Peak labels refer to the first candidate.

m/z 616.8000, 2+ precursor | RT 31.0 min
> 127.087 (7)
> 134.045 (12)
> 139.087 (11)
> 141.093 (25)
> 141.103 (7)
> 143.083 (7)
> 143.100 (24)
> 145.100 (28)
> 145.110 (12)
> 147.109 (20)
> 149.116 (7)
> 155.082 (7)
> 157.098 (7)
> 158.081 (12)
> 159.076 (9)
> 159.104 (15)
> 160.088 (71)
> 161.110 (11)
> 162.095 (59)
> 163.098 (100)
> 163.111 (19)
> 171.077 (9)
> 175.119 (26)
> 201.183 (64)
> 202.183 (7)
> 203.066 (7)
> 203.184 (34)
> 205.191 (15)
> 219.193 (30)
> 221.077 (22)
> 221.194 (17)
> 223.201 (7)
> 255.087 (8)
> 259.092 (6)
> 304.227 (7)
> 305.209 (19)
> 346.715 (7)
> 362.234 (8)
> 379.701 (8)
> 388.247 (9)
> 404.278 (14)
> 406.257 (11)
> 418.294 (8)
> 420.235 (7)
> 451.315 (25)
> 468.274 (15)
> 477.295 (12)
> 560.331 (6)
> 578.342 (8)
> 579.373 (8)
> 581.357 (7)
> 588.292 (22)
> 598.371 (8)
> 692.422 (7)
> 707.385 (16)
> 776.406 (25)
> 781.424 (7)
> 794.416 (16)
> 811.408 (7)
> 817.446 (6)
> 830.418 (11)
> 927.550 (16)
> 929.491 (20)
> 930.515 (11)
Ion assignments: [(134.045, "y1 +D"), (221.077, "y2 +S"), (406.257, "b1 +(itraq8)-T"), (477.295, "b2 +A"), (578.342, "b3 +T"), (707.385, "b4 +E"), (794.416, "b5 +S"), (203.066, "y2-18"), (560.331, "b3-18"), (776.406, "b5-18"), (305.209, "whole tag")]
Peptide call: (itraq8)-TATESFASD (0.90)
Modified residues: an iTRAQ 8-plex tag on the N-terminus
Error: -1.7 ppm
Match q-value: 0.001
From protein: Pyruvate kinase PKM (PKM, P14618)
Location: 93-101
Neutral mass: 1231.585 Da
Termini: one end was not made by the enzyme

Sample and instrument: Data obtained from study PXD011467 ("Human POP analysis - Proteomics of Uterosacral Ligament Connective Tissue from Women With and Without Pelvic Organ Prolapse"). The analysed material came from Homo sapiens. The sample: material: uterosacral ligament connective tissue. The proteins underwent trypsin digestion. The instrument used was Q Exactive.